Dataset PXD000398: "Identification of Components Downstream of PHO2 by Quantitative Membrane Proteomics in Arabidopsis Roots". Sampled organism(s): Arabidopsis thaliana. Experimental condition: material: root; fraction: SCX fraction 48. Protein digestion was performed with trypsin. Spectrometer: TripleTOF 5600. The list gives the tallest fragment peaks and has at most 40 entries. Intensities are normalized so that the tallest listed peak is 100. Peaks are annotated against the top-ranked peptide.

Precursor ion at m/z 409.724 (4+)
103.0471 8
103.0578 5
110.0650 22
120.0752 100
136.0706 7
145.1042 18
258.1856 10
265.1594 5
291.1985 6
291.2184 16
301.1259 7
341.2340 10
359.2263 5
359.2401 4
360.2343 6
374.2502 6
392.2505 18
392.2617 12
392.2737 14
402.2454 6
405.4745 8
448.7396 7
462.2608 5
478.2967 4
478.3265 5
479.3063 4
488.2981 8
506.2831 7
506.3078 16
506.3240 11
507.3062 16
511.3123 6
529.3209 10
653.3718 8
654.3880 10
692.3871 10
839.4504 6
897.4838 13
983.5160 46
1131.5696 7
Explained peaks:
291.2184 y1 +K[+144.1021]
392.2617 y2 +T
529.3209 y3 +H
692.3871 y4 +Y
839.4504 y5 +F
448.7396 y6^2+ +G
359.2401 b2 +[+144.1021]-IT
506.3078 b3 +F
653.3718 b4 +F
374.2502 y2-H2O
511.3123 y3-H2O
341.2340 b2-H2O
488.2981 b3-H2O
Top hit: [+144.1021]-ITFFSGFYHTK[+144.1021], 99%
Formula: C75[13C]6H114N16[15N]2O18
Matched intensity: 24%
Neutral mass: 1634.867 Da
Order taken from the database: I1-T2